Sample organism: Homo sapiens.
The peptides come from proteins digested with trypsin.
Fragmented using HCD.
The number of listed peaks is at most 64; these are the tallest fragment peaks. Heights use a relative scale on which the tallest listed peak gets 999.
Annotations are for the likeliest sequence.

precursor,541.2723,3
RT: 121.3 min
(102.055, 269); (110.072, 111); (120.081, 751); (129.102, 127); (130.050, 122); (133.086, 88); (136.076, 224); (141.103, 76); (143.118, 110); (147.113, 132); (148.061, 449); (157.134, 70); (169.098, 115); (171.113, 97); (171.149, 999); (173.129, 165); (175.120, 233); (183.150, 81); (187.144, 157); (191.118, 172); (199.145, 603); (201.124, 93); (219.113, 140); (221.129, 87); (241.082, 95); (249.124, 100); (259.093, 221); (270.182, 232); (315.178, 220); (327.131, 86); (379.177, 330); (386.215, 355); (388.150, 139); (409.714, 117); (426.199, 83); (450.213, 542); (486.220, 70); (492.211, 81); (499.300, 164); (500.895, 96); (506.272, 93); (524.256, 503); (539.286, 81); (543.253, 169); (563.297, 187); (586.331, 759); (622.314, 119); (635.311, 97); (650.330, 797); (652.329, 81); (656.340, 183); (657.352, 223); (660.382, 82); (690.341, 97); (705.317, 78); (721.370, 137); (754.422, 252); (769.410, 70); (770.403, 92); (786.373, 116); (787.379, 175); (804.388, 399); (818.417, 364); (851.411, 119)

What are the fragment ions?
mz,ion
175.120,y1
379.177,y3
450.213,y4
563.297,y5
650.330,y6
721.370,y7
818.417,y8
409.714,y8(2+)
199.145,b2
270.182,b3
690.341,b7
804.388,b8
315.178,y3-CH4SO
386.215,y4-CH4SO
499.300,y5-CH4SO
586.331,y6-CH4SO
754.422,y8-CH4SO
786.373,b8-H2O
171.149,a2
141.103,int. PA-CO
143.118,int. VA-CO
169.098,int. PA
171.113,int. VA
173.129,int. SL-CO
191.118,int. AF-CO
201.124,int. SL
219.113,int. AF
221.129,int. FT-CO
249.124,int. FT
327.131,int. DNP
388.150,int. TGDN
120.081,Imm-F

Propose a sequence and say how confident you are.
{"VVAFTGDNPASLAGM(ox)R": "99%"}

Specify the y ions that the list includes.
y1, y3, y4, y5, y6, y7 and y8.

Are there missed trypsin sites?
None.